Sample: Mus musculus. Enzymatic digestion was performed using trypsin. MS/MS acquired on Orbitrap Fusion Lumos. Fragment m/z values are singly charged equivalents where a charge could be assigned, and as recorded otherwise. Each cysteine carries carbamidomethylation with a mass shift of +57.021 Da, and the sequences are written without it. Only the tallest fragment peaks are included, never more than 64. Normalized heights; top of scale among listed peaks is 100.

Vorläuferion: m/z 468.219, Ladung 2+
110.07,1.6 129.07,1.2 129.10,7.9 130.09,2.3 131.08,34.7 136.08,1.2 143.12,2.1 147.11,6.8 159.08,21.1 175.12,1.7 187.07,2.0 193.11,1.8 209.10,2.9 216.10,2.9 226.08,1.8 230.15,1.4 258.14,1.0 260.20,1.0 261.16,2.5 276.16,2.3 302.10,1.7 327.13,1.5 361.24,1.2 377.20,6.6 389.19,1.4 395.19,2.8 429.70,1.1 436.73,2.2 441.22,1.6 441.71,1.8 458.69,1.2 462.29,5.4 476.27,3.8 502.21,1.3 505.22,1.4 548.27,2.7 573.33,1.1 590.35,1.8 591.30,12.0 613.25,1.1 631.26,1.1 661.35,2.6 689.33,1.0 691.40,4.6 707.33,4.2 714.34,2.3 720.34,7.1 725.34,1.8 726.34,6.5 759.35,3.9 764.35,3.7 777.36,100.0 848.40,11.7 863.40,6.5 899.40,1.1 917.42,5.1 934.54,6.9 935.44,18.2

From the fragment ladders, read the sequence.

The precursor, m/z 468.219 with charge state 2+, has neutral mass 934.423 Da.

Stepping through the y ions from the C-terminus, beginning from water plus a proton (19.018):
y1 147.11: +128.09 = K
y2 276.16: +129.05 = E
y3 377.20: +101.04 = T
y4 476.27: +99.07 = V
y5 591.30: +115.03 = D
y6 720.34: +129.04 = E
y7 777.36: +57.02 = G
y8 848.40: +71.04 = A
From the last y ion to the intact peptide (MH+): 87.03 = S

b series from the N-terminal end, starting value H+ (1.007):
b2 159.08: +158.07 = a gap that may be A + S, or G + T (this step gives no order)
b3 216.10: +57.02 = G

Spectrum assigned to SAGEDVTEK (calc. 934.424 Da).

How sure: secure, 99%
Matched peaks: 129.07 [int AG]; 129.10 [y1-H2O]; 130.09 [y1-NH3]; 131.08 [a2]; 147.11 [y1]; 159.08 [b2]; 187.07 [int GE]; 216.10 [b3]; 258.14 [y2-H2O]; 276.16 [y2]; 302.10 [int GED]; 327.13 [b4-H2O]; 377.20 [y3]; 389.19 [y7²⁺]; 476.27 [y4]; 591.30 [y5]; 720.34 [y6]; 759.35 [y7-H2O]; 777.36 [y7]; 848.40 [y8]